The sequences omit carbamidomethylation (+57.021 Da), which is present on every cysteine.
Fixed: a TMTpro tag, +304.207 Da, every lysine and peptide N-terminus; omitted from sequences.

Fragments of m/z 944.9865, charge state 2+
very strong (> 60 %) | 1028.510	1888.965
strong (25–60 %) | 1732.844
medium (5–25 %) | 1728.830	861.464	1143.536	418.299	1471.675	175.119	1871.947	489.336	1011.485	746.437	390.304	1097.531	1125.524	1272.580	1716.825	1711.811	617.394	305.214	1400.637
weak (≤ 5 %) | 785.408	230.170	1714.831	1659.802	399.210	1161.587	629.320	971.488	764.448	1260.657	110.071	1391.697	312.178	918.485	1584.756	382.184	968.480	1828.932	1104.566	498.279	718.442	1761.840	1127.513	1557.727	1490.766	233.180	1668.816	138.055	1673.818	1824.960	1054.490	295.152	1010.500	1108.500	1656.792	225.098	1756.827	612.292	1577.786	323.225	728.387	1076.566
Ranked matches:
  LAQEN(deam)GWGVMVSHR: almost certain, 99%
Modifications: deamidation on N5
Elemental formula: C76[13C]7H130N22[15N]2O24S
Monoisotopic mass: 1887.9586 Da
Share of listed intensity explained: 71%
Bond coverage: 13 of 13
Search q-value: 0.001
Taxon: Rattus norvegicus
Measured neutral mass: 1887.958 Da
Residues whose order the peaks leave open: none
Matched peaks: 1028.510 [y(9)], 1888.965 [precursor], 861.464 [b(5)], 1143.536 [y(10)], 418.299 [b(1)], 1471.675 [y(13)], 175.119 [y(1)], 489.336 [b(2)], 1011.485 [y(9)-17], 746.437 [b(4)], 390.304 [a(1)], 1125.524 [y(10)-18], 1272.580 [y(11)], 617.394 [b(3)], 305.214 [cleaved tag], 1400.637 [y(12)], 785.408 [y(7)], 399.210 [y(3)], 1161.587 [b(8)], 629.320 [y(5)], 971.488 [y(8)], 1260.657 [b(9)], 110.071 [imm. H], 1391.697 [b(10)], 312.178 [y(2)], 918.485 [b(6)], 382.184 [y(3)-17], 1104.566 [b(7)], 498.279 [y(4)], 718.442 [a(4)], 1490.766 [b(11)], 295.152 [y(2)-17], 1010.500 [y(9)-18], 225.098 [int SH], 612.292 [y(5)-17], 1577.786 [b(12)], 728.387 [y(6)], 1076.566 [a(7)]

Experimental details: Derived from Rattus norvegicus. Conditions of this sample: material: hippocampus; time: young adult (8 weeks old at start); tmt mix: ethanol gavage and water gavage rats; fraction: 3. Digestion was done with trypsin. Run on Q Exactive HF.